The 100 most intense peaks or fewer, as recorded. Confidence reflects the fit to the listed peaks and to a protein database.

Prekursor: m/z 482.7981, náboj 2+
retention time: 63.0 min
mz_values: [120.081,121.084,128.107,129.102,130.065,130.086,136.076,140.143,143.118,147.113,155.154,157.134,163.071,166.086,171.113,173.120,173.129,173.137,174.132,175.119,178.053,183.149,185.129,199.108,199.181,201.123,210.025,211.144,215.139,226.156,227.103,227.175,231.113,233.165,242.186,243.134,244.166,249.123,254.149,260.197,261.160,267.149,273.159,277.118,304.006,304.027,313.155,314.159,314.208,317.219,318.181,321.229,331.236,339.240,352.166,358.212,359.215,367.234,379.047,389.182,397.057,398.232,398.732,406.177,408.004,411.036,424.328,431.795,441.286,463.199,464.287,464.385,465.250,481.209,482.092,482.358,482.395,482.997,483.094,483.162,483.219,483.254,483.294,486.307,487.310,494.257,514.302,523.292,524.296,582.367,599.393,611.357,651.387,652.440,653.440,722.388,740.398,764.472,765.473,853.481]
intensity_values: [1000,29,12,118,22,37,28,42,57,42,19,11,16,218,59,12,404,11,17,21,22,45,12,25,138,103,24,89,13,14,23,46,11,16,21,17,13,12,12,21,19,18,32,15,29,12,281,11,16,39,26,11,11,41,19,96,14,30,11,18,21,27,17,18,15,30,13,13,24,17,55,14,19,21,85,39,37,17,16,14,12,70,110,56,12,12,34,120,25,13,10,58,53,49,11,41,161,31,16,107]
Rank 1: SLIKPLFF
How sure: highly likely, 95%
Theoretical neutral mass: 963.5793 Da
Error: +2.4 ppm
Explained intensity: 58%
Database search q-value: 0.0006
Protein's organism: Homo sapiens
Measured neutral mass: 963.582 Da
Cleavage: one end was not made by the enzyme
Residues whose order the peaks leave open: S1-L2, P5-L6
Interpreted peaks: 120.081 is immonium F, 121.084 is immonium F M+1, 166.086 is y1, 173.129 is a2, 174.132 is a2 M+1, 183.149 is internal PL-CO, 199.181 is internal LI-CO, 201.123 is b2, 211.144 is internal PL, 226.156 is internal KP, 227.175 is internal LI, 233.165 is internal LF-CO, 242.186 is internal IK, 261.160 is internal LF, 313.155 is y2, 314.159 is y2 M+1, 314.208 is b3, 339.240 is internal IKP, 358.212 is internal PLF, 359.215 is internal PLF M+1, 486.307 is internal KPLF, 487.310 is internal KPLF M+1, 523.292 is y4, 524.296 is y4 M+1, 651.387 is y5, 652.440 is b6, 653.440 is b6 M+1, 764.472 is y6, 765.473 is y6 M+1

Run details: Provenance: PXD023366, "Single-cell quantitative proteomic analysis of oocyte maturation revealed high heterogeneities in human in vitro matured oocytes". The sample was taken from Homo sapiens. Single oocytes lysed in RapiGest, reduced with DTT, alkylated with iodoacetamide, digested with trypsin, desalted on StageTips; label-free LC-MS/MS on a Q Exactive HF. Sample conditions: material: oocyte (single cell); time: germinal vesicle stage; treatment: none (immature). Proteolysis: trypsin. Spectra from Q Exactive HF, fragmentation method HCD.